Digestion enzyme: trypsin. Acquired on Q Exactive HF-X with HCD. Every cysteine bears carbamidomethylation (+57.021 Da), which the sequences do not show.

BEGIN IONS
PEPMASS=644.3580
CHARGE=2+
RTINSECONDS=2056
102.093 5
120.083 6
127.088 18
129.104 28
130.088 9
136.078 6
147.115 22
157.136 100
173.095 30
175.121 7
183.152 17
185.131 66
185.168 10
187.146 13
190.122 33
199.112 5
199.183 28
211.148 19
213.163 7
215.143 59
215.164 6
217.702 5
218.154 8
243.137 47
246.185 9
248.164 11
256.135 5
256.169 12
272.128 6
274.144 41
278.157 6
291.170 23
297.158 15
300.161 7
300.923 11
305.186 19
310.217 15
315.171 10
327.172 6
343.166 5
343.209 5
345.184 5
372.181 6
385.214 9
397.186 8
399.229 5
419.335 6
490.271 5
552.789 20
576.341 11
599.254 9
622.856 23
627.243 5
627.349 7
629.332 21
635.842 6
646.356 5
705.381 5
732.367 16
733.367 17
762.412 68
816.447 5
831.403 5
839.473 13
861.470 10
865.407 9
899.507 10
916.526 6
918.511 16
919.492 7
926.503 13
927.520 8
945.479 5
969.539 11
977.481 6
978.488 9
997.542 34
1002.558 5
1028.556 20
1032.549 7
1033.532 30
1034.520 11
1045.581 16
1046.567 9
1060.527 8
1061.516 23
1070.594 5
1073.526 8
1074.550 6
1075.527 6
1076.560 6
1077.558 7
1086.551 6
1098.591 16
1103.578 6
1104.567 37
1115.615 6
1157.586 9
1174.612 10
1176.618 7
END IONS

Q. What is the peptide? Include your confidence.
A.
1. AIANGVGETAVSAK, 99%

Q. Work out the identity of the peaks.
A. 157.136 a2, 762.412 y8, 185.131 b2, 129.104 y1-H2O, 147.115 y1, 305.186 y3, 918.511 y10, 256.169 b3, 576.341 y6, 130.088 y1-NH3, 218.154 y2, 1032.549 y11, 1103.578 y12, 1086.551 y12-NH3, 635.842 p-NH3++, 705.381 y7, 343.166 GVGE internal